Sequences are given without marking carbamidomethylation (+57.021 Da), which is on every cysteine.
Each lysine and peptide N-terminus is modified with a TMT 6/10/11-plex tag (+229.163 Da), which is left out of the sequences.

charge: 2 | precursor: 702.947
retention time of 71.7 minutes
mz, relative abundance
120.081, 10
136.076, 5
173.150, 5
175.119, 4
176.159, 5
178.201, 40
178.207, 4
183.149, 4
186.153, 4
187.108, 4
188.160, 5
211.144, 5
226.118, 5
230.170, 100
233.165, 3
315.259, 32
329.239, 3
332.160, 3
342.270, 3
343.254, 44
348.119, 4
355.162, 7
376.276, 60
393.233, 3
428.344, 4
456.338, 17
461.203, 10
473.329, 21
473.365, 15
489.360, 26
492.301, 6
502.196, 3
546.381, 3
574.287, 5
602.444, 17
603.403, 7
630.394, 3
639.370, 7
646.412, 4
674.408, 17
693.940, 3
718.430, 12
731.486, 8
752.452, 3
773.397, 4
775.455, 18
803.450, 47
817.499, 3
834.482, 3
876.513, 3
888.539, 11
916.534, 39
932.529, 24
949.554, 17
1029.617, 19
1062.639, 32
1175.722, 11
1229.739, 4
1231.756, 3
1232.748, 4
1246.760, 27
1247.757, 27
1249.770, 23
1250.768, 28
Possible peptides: {"LPYAELIK": "probable"}
Modifications: only the fixed ones
Explained intensity: 56%
Bond coverage: 5 of 7
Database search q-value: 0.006
Measured neutral mass: 1403.879 Da
Order not shown by the fragments: P2-A4
Interpreted peaks: imm(Y) at 136.076; tag ion at 230.170; a1 at 315.259; int. PYA at 332.160; b1 at 343.254; y1 at 376.276; int. PYAE at 461.203; y2 at 489.360; int. PYAEL at 574.287; y3 at 602.444; a4 at 646.412; b4 at 674.408; precursor-H2O^2+ at 693.940; y4 at 731.486; a5 at 775.455; b5 at 803.450; a6 at 888.539; b6 at 916.534; b7 at 1029.617; y7 at 1062.639

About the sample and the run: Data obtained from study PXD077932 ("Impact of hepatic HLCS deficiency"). Organism: Mus musculus. Sample details: run type: fraction series; material: liver; genotype: Hlcs floxed; time: 24 h fasted; tmt mix: eGFP-injected control and iCre-injected Hlcs liver knockout; fraction: 12. Proteins were proteolysed with trypsin. The mass spectrometer used was Orbitrap Fusion Lumos, with HCD as the fragmentation method.